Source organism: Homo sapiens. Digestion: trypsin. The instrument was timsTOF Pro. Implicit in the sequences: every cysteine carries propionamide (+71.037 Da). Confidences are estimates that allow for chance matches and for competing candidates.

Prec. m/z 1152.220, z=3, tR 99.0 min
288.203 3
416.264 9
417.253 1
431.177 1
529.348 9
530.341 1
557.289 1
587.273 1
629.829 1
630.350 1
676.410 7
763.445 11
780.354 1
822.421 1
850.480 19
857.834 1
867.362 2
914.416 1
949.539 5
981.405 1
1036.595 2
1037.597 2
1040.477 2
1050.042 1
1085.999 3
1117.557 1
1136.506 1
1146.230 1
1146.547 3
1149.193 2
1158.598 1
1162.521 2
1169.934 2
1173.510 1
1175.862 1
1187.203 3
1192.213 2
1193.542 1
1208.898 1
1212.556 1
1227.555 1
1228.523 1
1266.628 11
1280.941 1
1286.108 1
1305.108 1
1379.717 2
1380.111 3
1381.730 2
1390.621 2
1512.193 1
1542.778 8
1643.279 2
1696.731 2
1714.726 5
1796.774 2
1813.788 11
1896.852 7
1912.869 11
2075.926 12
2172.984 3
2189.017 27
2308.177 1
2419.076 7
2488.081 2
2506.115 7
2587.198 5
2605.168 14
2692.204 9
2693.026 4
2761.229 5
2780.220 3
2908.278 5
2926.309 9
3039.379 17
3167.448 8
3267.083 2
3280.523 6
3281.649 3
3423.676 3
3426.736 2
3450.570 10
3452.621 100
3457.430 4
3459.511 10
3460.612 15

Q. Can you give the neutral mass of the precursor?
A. The m/z less the proton mass (1.00728), all multiplied by 3, is 3453.638 Da.

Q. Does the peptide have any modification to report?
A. None to report.

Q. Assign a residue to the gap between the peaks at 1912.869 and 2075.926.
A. Gap of 163.057 observed, consistent with residue mass 163.063 for tyrosine (Y).

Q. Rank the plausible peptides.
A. GTNDDGHVANFVETEQVVYLDDSVSSFIQIR (prob. 0.99)

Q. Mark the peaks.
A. 288.203 y2; 416.264 y3; 431.177 internal-LDDS; 529.348 y4; 676.410 y5; 763.445 y6; 850.480 y7; 867.362 b9; 949.539 y8; 981.405 b10; 1036.595 y9; 1037.597 y9 13C; 1050.042 y18++; 1085.999 b20-H2O++; 1146.230 prec-H2O+++; 1146.547 prec-NH3+++; 1227.555 b12; 1266.628 y11; 1379.717 y12; 1542.778 y13; 1696.731 b16-H2O; 1714.726 b16; 1796.774 b17-NH3; 1813.788 b17; 1912.869 b18; 2075.926 b19; 2189.017 b20; 2419.076 b22; 2488.081 b23-H2O; 2506.115 b23; 2587.198 b24-H2O; 2605.168 b24; 2692.204 b25; 2761.229 b26-H2O; 2908.278 b27-H2O; 2926.309 b27; 3039.379 b28; 3167.448 b29; 3280.523 b30

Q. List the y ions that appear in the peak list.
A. y2, y3, y4, y5, y6, y7, y8, y9, y11, y12, y13 and y18.